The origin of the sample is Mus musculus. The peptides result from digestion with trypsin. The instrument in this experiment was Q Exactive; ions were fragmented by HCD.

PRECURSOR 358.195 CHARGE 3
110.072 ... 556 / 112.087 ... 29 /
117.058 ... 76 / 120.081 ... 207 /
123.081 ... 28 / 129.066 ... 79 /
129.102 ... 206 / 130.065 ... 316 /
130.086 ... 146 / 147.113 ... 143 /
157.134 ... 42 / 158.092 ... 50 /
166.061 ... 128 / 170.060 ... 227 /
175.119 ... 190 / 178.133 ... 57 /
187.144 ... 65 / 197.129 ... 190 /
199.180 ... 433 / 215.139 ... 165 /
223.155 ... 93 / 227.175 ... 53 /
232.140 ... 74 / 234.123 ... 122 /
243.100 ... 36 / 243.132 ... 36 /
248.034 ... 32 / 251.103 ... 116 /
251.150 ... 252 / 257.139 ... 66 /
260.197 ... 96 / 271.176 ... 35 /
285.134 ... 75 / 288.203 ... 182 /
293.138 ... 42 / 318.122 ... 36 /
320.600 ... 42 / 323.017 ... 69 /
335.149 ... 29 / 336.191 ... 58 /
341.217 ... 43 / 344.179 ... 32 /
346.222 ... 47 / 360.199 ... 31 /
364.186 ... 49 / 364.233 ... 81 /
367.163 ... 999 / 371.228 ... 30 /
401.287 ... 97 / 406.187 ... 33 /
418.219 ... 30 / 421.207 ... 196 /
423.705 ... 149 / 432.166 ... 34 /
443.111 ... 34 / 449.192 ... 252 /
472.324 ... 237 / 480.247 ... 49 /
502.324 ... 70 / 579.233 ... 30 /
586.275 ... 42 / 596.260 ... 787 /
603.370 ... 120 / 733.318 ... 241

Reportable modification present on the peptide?
Yes, it is modified: carbamidomethylation on C7.

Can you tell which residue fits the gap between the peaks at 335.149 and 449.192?
Taking the difference yields 114.043, in agreement with asparagine (N), residue mass 114.043.

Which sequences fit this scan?
LLLHFNC(+57.02)R
Conf.: near certain, 99%
Next best: none

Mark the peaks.
mz,ion
110.072,immonium H
112.087,immonium R-NH3
120.081,immonium F
158.092,y1-NH3
175.119,y1
199.180,a2
223.155,internal LH-CO
227.175,b2
251.150,internal LH
257.139,internal HF-CO
285.134,internal HF
318.122,y2-NH3
335.149,y2
364.233,internal LLH
367.163,y5^2
423.705,y6^2
432.166,y3-NH3
449.192,y3
480.247,y7^2
579.233,y4-NH3
596.260,y4
733.318,y5